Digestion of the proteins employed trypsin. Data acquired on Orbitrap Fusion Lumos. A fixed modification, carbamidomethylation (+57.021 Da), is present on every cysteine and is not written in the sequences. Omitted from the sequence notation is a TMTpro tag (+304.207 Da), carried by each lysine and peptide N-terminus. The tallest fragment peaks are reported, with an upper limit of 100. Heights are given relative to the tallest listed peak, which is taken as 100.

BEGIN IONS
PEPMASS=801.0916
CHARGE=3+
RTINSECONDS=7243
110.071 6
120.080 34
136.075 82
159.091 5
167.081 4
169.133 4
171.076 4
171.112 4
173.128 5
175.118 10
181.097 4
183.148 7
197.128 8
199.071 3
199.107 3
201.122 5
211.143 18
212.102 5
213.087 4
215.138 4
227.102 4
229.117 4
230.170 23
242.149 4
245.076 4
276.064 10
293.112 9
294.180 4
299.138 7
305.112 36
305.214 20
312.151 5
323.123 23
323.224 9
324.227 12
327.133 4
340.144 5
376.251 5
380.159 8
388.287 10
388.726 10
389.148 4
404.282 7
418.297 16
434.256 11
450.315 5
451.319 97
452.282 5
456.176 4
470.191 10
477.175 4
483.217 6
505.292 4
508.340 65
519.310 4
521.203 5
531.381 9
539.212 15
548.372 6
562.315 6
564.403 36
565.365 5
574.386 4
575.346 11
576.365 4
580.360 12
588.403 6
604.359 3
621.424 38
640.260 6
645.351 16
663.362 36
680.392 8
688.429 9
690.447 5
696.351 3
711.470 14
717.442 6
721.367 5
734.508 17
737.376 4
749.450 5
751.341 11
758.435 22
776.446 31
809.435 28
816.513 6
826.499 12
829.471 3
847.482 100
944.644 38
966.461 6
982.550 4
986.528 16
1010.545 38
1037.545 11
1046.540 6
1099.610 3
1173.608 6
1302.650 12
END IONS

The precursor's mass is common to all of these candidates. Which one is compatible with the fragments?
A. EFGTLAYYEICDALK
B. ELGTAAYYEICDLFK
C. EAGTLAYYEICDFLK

The peptide is EAGTLAYYEICDFLK (C).

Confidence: 99%
Assignments:
  120.08 imm(F)
  136.08 imm(Y)
  197.13 int. TL-18
  215.14 int. TL
  276.06 int. CD
  293.11 int. YE
  299.14 int. YY-28
  305.21 tag ion
  327.13 int. YY
  389.15 int. ICD
  434.26 b1
  451.32 y1
  456.18 int. YYE
  505.29 b2
  562.32 b3
  564.40 y2
  645.35 b4-18
  663.36 b4
  711.47 y3
  758.44 b5-18
  776.45 b5
  826.50 y4
  829.47 b6-18
  847.48 b6
  982.55 a7
  986.53 y5
  1010.55 b7
  1099.61 y6
  1173.61 b8
  1302.65 b9